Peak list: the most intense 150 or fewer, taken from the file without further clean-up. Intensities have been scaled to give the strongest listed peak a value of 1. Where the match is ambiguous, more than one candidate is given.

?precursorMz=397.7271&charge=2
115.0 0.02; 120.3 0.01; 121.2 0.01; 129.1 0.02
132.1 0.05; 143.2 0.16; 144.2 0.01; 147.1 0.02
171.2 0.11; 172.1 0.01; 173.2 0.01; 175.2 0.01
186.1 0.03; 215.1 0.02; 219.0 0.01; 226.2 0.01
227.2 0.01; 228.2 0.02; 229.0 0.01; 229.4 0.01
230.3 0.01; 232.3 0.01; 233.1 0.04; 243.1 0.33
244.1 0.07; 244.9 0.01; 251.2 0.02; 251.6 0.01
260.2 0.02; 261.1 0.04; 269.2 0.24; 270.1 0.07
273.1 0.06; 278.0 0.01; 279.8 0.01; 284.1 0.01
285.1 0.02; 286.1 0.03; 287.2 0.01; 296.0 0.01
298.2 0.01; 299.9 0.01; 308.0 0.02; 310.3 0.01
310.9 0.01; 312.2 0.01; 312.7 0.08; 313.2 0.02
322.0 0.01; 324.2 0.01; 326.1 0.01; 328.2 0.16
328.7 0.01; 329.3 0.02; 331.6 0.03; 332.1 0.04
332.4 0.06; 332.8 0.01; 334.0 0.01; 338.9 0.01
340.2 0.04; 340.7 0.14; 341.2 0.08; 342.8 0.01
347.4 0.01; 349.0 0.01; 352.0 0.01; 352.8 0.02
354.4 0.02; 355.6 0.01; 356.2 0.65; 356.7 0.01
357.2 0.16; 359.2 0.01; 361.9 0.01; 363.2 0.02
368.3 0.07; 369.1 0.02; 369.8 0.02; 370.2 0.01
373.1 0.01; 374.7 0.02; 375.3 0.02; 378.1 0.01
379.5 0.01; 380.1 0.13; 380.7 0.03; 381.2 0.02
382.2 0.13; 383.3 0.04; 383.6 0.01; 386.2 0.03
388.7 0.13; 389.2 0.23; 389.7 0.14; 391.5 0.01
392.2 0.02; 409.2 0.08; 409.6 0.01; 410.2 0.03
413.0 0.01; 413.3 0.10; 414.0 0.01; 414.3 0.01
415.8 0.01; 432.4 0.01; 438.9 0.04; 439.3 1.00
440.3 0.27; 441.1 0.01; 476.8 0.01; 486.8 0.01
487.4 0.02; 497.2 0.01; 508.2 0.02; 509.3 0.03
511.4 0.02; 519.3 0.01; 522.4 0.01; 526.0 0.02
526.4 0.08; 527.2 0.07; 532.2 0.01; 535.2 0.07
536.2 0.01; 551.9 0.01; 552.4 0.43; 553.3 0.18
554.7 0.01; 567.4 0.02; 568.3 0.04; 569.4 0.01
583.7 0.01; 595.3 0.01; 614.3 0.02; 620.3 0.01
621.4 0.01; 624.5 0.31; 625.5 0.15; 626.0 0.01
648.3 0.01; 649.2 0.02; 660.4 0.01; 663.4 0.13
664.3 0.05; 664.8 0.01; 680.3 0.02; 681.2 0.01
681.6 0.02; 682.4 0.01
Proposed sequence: GGQLGLHL
Estimated confidence: 0.99
Modified residues: none
Calculated monoisotopic mass: 793.4446 Da
Precursor error: -6.3 ppm
Taxon: Prymnesium parvum
Neutral mass: 793.440 Da
Matched peaks: {"132.1": "y(1)", "215.1": "a(3)", "243.1": "b(3)", "269.2": "y(2)", "328.2": "a(4)", "340.7": "y(6)^2", "356.2": "b(4)", "382.2": "y(3)", "383.3": "y(3) iso1", "388.7": "p-H2O^2", "413.3": "b(5)", "439.3": "y(4)", "440.3": "y(4) iso1", "508.2": "b(6)-H2O", "509.3": "b(6)-NH3", "526.4": "b(6)", "552.4": "y(5)", "553.3": "y(5) iso1", "663.4": "b(7)", "664.3": "b(7) iso1"}

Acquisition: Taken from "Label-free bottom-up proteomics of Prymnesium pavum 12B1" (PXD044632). This sample is of Prymnesium parvum origin. Conditions of this sample: strain: 12B1; material: lyophilized cell pellet; extract: tryptic peptides (urea/SDS lysate). Protease for the digest: trypsin. Spectra were recorded on Orbitrap Fusion using CID fragmentation. MS2 resolution: low (0.5 m/z tolerance).